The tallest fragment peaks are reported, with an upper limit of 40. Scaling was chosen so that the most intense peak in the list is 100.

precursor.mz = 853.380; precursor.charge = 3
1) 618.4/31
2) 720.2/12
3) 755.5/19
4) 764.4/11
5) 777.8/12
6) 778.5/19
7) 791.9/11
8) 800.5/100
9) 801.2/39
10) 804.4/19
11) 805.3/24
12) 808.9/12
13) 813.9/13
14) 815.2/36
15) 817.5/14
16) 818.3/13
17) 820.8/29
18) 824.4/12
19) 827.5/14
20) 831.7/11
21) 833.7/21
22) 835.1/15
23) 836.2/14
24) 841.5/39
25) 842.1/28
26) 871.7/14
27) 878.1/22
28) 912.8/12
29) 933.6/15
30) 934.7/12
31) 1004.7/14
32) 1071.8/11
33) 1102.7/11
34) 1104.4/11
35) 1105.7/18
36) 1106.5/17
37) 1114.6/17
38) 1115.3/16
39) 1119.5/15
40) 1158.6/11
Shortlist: no peptide assigned
Neutral mass: 2557.118 Da

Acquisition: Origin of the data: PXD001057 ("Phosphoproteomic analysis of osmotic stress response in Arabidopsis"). Organism of origin: Arabidopsis thaliana. Conditions of this sample: strain: Columbia-0; genotype: wild type; time: 10 d growth, 5 min treatment; medium: modified Murashige and Skoog liquid medium with 1% sucrose; extract: soluble fraction, phosphopeptides enriched by TiO2; fraction: SCX fraction 8. The mass spectrometer was LTQ Orbitrap. The fragment scans are low resolution (about ±0.5 m/z).